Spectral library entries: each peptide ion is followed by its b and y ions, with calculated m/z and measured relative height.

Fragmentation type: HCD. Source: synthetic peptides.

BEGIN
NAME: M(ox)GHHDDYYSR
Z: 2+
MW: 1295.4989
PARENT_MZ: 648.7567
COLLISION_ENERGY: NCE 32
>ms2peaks
955.390 / 100 y7
818.332 / 54 y6
709.236 / 9 b6
703.305 / 27 y5
588.278 / 30 y4
575.239 / 16 y9 2+
546.728 / 63 y8 2+
479.182 / 9 b4
478.199 / 48 y7 2+
425.214 / 11 y3
342.123 / 22 b3
262.151 / 10 y2
175.119 / 15 y1
END

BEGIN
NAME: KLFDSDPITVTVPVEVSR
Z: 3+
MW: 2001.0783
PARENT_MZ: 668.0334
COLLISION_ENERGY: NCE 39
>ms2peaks
1116.594 / 1 b10
1086.615 / 5 y10
1017.525 / 6 b9
985.568 / 4 y9
916.477 / 14 b8
886.499 / 17 y8
803.393 / 7 b7
785.452 / 9 y7
706.341 / 35 b6
686.383 / 100 y6
609.324 / 1 b11 2+
591.314 / 4 b5
589.330 / 10 y5
509.266 / 4 b9 2+
504.282 / 5 b4
490.262 / 14 y4
458.742 / 1 b8 2+
402.200 / 5 b7 2+
389.255 / 2 b3
361.219 / 10 y3
343.695 / 11 y6 2+
262.151 / 3 y2
242.186 / 2 b2
175.119 / 17 y1
END

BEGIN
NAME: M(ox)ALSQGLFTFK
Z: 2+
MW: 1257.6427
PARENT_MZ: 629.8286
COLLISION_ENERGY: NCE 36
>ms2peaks
1111.615 / 7 y10
1040.578 / 19 y9
927.493 / 57 y8
840.461 / 10 y7
717.360 / 1 b7
712.403 / 40 y6
655.381 / 8 y5
604.276 / 2 b6
542.297 / 42 y4
464.250 / 1 y8 2+
395.229 / 49 y3
332.164 / 64 b3
294.181 / 39 y2
219.080 / 100 b2
147.113 / 26 y1
END

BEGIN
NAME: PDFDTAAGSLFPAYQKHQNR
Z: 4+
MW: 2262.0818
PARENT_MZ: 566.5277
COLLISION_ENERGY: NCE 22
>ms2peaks
975.442 / 6 b10
862.358 / 7 b9
808.918 / 9 y14 2+
773.400 / 21 y13 2+
744.889 / 10 y12 2+
718.304 / 7 b7
701.373 / 19 y11 2+
684.341 / 4 y18 3+
644.831 / 53 y10 2+
596.976 / 4 y16 3+
571.297 / 100 y9 2+
554.279 / 3 y4
539.615 / 4 y14 3+
522.770 / 5 y8 2+
515.936 / 6 y13 3+
496.928 / 3 y12 3+
467.918 / 3 y11 3+
430.223 / 8 y10 3+
381.200 / 16 y9 3+
360.155 / 4 b3
END

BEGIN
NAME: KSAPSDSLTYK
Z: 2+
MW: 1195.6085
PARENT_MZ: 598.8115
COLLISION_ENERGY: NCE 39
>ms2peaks
1068.521 / 33 y10
1050.510 / 8 b10
981.489 / 25 y9
910.452 / 87 y8
887.447 / 7 b9
813.399 / 35 y7
786.399 / 9 b8
726.367 / 16 y6
673.315 / 16 b7
611.340 / 47 y5
586.283 / 12 b6
524.308 / 24 y4
471.256 / 2 b5
455.729 / 36 y8 2+
444.227 / 2 b9 2+
411.224 / 100 y3
337.161 / 1 b7 2+
310.176 / 97 y2
287.171 / 34 b3
216.134 / 24 b2
147.113 / 93 y1
END

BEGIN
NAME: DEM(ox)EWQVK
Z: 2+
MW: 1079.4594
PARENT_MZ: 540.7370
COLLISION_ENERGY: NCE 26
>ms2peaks
934.361 / 14 b7
836.397 / 100 y6
835.293 / 9 b6
707.234 / 10 b5
689.362 / 80 y5
560.319 / 56 y4
521.155 / 23 b4
483.223 / 9 y7 2+
418.702 / 60 y6 2+
392.112 / 32 b3
374.240 / 26 y3
246.181 / 35 y2
245.077 / 50 b2
147.113 / 47 y1
END

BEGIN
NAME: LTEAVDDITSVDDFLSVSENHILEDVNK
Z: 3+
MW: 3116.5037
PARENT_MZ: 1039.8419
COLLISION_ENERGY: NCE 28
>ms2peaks
1596.823 / 9 y14
1483.739 / 19 y13
1452.193 / 10 y26 2+
1396.707 / 12 y12
1387.672 / 21 y25 2+
1352.153 / 31 y24 2+
1302.619 / 81 y23 2+
1297.638 / 27 y11
1245.106 / 33 y22 2+
1210.606 / 8 y10
1187.592 / 25 y21 2+
1131.050 / 100 y20 2+
1081.564 / 28 y9
1080.526 / 42 y19 2+
1037.010 / 15 y18 2+
987.476 / 17 y17 2+
967.521 / 8 y8
929.963 / 13 y16 2+
872.449 / 10 y15 2+
857.425 / 17 b8
830.462 / 9 y7
744.341 / 20 b7
742.373 / 12 y13 2+
717.378 / 21 y6
649.323 / 9 y11 2+
629.314 / 7 b6
604.294 / 14 y5
514.287 / 22 b5
475.251 / 14 y4
415.219 / 55 b4
360.224 / 11 y3
344.182 / 21 b3
261.156 / 22 y2
215.139 / 32 b2
147.113 / 4 y1
END

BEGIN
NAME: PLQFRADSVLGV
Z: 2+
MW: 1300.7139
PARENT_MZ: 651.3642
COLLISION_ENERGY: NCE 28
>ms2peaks
1204.668 / 5 y11
1184.642 / 9 b11
1127.621 / 33 b10
1091.584 / 19 y10
1014.537 / 100 b9
963.526 / 9 y9
915.468 / 20 b8
828.436 / 9 b7
816.457 / 3 y8
713.409 / 2 b6
660.356 / 1 y7
642.372 / 12 b5
602.838 / 1 y11 2+
592.825 / 29 b11 2+
564.314 / 56 b10 2+
546.296 / 1 y10 2+
507.772 / 98 b9 2+
486.271 / 3 b4
474.292 / 2 y5
458.238 / 45 b8 2+
414.722 / 6 b7 2+
387.260 / 2 y4
357.208 / 1 b6 2+
339.203 / 15 b3
288.192 / 49 y3
211.144 / 20 b2
175.108 / 52 y2
118.086 / 10 y1
END

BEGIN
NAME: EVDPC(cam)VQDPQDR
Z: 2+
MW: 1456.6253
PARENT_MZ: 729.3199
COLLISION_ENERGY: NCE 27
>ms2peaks
1229.521 / 9 y10
1114.495 / 26 y9
1017.442 / 7 y8
943.383 / 1 b8
857.411 / 13 y7
828.356 / 2 b7
758.343 / 28 y6
700.297 / 4 b6
630.284 / 15 y5
615.264 / 20 y10 2+
601.229 / 2 b5
557.751 / 100 y9 2+
515.257 / 37 y4
509.225 / 4 y8 2+
418.204 / 1 y3
344.145 / 3 b3
290.146 / 1 y2
229.118 / 3 b2
175.119 / 3 y1
END

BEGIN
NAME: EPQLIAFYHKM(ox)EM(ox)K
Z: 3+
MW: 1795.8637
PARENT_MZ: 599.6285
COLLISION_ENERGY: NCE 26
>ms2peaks
998.443 / 1 y7
835.380 / 3 y6
785.891 / 15 y12 2+
721.862 / 33 y11 2+
698.321 / 2 y5
665.320 / 75 y10 2+
608.778 / 100 y9 2+
573.260 / 15 y8 2+
570.226 / 2 y4
499.725 / 7 y7 2+
418.194 / 3 y6 2+
349.664 / 1 y5 2+
294.148 / 3 y2
147.113 / 1 y1
END

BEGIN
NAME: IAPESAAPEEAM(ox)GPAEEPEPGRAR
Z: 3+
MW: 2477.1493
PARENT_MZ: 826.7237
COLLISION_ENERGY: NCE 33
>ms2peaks
1147.521 / 17 y22 2+
1098.995 / 21 y21 2+
1034.474 / 60 y20 2+
990.958 / 15 y19 2+
955.439 / 38 y18 2+
919.921 / 100 y17 2+
871.394 / 8 y16 2+
806.873 / 7 y15 2+
782.427 / 11 y7
742.352 / 10 y14 2+
706.833 / 3 y13 2+
633.315 / 6 y12 2+
556.331 / 10 y5
391.717 / 6 y7 2+
278.669 / 8 y5 2+
185.128 / 4 b2
175.119 / 7 y1
END